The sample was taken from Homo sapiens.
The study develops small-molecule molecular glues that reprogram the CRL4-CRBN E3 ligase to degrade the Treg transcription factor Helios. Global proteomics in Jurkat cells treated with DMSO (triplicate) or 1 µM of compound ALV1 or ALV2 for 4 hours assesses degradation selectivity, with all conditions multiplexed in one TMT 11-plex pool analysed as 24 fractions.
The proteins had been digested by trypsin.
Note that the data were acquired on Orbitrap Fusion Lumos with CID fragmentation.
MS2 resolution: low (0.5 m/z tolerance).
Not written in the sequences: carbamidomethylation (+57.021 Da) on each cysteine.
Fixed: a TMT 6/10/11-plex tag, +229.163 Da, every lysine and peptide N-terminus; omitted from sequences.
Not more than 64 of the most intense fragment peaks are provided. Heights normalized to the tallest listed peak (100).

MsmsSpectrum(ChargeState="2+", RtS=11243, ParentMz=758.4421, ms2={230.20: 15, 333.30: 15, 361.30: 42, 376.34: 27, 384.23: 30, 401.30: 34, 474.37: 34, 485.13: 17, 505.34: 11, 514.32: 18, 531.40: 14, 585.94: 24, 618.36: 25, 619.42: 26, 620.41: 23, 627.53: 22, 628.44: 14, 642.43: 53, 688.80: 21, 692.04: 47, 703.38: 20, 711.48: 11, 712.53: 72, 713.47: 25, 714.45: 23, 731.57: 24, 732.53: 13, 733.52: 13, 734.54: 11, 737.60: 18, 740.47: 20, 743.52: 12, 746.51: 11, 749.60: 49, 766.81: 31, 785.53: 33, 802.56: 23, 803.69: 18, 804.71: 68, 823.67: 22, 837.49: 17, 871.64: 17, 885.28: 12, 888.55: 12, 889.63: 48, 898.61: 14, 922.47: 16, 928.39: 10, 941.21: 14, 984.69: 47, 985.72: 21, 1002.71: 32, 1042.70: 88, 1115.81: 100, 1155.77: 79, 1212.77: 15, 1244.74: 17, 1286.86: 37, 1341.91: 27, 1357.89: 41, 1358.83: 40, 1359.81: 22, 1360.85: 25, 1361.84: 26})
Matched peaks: y3 at 401.30; y4 at 514.32; y5 at 627.53; y7 at 785.53; y8 at 898.61; y10 at 1042.70; y11 at 1155.77; b1 at 361.30; b2 at 474.37; b3 at 531.40; b4 at 618.36; b5 at 731.57; b6 at 802.56; b7 at 889.63; b8 at 1002.71; b9 at 1115.81; b10 at 1212.77; b11 at 1341.91; b7-H2O at 871.64; b8-H2O at 984.69; a1 at 333.30; y3-NH3 or y7-H2O²⁺ at 384.23; prec-H2O²⁺ at 749.60; b5 M+1 at 732.53
Putative peptide: MLGSLASIIPER [high]
Mods: only the fixed ones | Chemical formula: C64[13C]4H119N16[15N]O19S | Theoretical neutral mass: 1514.8693 Da | Precursor mass error: +0.2 ppm | Matched intensity: 47% | From protein: Integrator complex subunit 7 (INTS7, Q9NVH2) | Species: Homo sapiens | Order not shown by the fragments: none